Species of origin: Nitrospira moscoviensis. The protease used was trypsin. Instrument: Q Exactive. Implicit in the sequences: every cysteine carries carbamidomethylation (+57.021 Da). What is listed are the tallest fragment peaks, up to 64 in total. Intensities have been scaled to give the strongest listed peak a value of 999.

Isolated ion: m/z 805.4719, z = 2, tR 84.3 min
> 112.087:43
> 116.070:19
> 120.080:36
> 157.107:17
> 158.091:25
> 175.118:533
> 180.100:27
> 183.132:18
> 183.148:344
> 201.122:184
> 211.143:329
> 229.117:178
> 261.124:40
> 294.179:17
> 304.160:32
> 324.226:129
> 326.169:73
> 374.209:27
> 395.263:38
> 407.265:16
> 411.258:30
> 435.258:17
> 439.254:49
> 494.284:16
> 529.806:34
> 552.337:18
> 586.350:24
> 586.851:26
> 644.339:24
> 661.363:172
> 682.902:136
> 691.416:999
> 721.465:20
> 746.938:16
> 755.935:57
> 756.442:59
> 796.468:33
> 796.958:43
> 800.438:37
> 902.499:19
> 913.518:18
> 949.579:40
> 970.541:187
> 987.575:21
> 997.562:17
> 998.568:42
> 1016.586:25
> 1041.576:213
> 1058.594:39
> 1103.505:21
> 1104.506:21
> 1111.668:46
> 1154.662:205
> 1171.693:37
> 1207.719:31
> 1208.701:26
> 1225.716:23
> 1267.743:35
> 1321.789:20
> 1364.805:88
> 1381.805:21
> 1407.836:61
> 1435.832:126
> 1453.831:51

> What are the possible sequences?
VEPILAGLRPLFER (firm, 99%)

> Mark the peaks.
112.087 = imm(R-NH3), 120.080 = imm(F), 157.107 = y1-H2O, 158.091 = y1-NH3, 175.118 = y1, 183.148 = int(PI-CO), 201.122 = a2, 211.143 = int(PI), 229.117 = b2, 304.160 = y2, 324.226 = int(PIL), 326.169 = b3, 395.263 = int(PILA), 411.258 = a4, 439.254 = b4, 494.284 = y8 2+, 529.806 = y9 2+, 552.337 = b5, 586.350 = y10 2+, 586.851 = y10 2+ isotope, 644.339 = y5-NH3, 661.363 = y5, 682.902 = y12-NH3 2+, 691.416 = y12 2+, 746.938 = y13-H2O 2+, 755.935 = y13 2+, 756.442 = y13 2+ isotope, 796.468 = precursor-H2O 2+, 796.958 = precursor-NH3 2+, 800.438 = y6-NH3, 913.518 = y7-NH3, 949.579 = b9, 970.541 = y8-NH3, 987.575 = y8, 1041.576 = y9-NH3, 1058.594 = y9, 1154.662 = y10-NH3, 1171.693 = y10, 1267.743 = y11-NH3, 1364.805 = y12-NH3, 1407.836 = a13, 1435.832 = b13

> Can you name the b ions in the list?
b2, b3, b4, b5, b9 and b13.

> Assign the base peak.
m/z 691.416 is identified as y12 2+, representing the last 12 residues (PILAGLRPLFER), charge 2+.

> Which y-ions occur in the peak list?
y1, y2, y5, y8, y9, y10, y12 and y13.

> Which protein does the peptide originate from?
Nitrogen regulatory protein P-II (glnB, A0A0K2GJU3), residues 75 to 88.